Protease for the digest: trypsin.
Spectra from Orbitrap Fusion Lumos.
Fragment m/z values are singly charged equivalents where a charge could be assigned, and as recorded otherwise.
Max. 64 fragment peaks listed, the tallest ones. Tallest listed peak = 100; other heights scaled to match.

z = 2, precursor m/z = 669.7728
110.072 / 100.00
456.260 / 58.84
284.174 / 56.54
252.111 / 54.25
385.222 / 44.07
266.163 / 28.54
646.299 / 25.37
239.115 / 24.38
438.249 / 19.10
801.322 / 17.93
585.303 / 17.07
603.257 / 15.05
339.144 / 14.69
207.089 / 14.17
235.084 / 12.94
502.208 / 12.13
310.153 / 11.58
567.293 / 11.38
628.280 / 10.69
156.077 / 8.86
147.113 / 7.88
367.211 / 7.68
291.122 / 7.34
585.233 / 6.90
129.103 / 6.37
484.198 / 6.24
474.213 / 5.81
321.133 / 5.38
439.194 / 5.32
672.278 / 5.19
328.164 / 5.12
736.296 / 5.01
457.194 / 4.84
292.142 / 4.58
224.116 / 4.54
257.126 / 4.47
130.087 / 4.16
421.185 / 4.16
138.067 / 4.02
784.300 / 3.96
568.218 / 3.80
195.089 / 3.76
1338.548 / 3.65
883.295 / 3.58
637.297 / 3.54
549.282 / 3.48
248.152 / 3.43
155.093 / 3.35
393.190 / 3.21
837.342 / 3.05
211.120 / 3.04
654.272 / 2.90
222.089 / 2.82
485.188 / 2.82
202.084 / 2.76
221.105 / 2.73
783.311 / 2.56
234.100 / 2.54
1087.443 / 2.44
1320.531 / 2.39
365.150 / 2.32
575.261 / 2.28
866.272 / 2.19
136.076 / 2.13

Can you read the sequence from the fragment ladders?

Precursor (2+) at m/z 669.7728: neutral mass 1337.531 Da.

We read the y series from the C-terminus, starting from water plus a proton (19.018):
y1 147.113: +128.095 = K
y2 284.174: +137.061 = H
y3 385.222: +101.048 = T
y4 456.260: +71.038 = A
y5 585.303: +129.043 = E
y6 736.296: +150.993 = C(+47.98)
y7 837.342: +101.046 = T
y9 1087.443: +250.101 = perhaps S + Y (order unknown)
Last y ion to whole peptide (MH+): 251.10 = perhaps H + N (order unknown)

b ladder, read from the N-terminal end, beginning with a proton (1.007):
b2 252.111: +251.104 = perhaps H + N (order unknown)
b3 339.144: +87.033 = S
b4 502.208: +163.064 = Y
b5 603.257: +101.049 = T
b(n) 883.295: +280.038 = a stretch that the mass alone does not identify

Partial sequence: <251.104>SYTC[Trioxidation]EATHK.

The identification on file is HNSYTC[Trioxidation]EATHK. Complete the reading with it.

HN weighs 251.102, for the gap of 251.104.
Its calculated mass is 1337.531 Da, and the precursor gives 1337.531.

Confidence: fairly high, 90%
Ions assigned:
H immonium 110.072
y1-18 129.103
y1-17 130.087
Y immonium 136.076
y1 147.113
internal NS 202.084
internal TH-28 211.120
internal TH-18 221.105
a2 224.116
b2-18 234.100
b2-17 235.084
internal TH 239.115
b2 252.111
y2-18 266.163
y2 284.174
internal ATH-18 292.142
internal ATH 310.153
b3-18 321.133
b3 339.144
internal NSY 365.150
y3-18 367.211
y3 385.222
y4-18 438.249
internal EATH 439.194
y4 456.260
a4 474.213
b4-18 484.198
b4 502.208
y5-18 567.293
a5 575.261
y5 585.303
b5 603.257
y6 736.296
y7 837.342
b7-17 866.272
b7 883.295
y9 1087.443
p 1338.548